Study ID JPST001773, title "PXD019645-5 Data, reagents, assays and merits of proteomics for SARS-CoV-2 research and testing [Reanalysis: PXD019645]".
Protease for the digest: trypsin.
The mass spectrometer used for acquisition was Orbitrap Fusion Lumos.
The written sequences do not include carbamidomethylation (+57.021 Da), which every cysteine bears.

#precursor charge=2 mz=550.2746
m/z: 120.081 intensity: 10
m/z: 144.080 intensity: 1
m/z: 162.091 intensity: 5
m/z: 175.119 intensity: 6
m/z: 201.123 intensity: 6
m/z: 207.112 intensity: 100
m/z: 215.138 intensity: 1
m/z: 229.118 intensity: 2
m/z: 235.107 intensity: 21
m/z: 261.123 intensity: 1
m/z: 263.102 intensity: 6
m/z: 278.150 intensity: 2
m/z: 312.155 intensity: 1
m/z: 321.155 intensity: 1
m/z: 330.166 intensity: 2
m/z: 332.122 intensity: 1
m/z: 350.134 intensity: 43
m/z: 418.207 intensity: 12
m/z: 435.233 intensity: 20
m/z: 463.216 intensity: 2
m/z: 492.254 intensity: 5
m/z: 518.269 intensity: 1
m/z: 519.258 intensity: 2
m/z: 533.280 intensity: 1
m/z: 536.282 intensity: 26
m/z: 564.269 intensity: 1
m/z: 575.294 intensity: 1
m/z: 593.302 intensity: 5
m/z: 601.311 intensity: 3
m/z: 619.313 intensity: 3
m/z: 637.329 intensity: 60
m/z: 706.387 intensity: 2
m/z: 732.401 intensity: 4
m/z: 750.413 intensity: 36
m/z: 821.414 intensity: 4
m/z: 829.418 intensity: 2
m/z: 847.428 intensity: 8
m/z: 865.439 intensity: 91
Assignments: 120.08 [imm. F], 175.12 [y1], 201.12 [internal DL-CO], 207.11 [a2], 215.14 [internal LT], 229.12 [internal DL], 235.11 [b2], 261.12 [internal PY], 263.10 [internal FD], 312.16 [internal DLT-H2O], 321.16 [y2-NH3], 330.17 [internal DLT], 332.12 [b3-H2O], 350.13 [b3], 418.21 [y3-NH3], 435.23 [y3], 463.22 [b4], 518.27 [y4-H2O], 519.26 [y4-NH3], 536.28 [y4], 564.27 [b5], 619.31 [y5-H2O], 637.33 [y5], 732.40 [y6-H2O], 750.41 [y6], 847.43 [y7-H2O], 865.44 [y7]
Putative IDs:
1. SFDLTTPYR: 0.99
Elemental formula: C50H74N12O16
Calculated mass: 1098.5346 Da
Error: +0.1 ppm
Intensity explained: 94%
Bonds covered: 6 of 8
Neutral mass: 1098.535 Da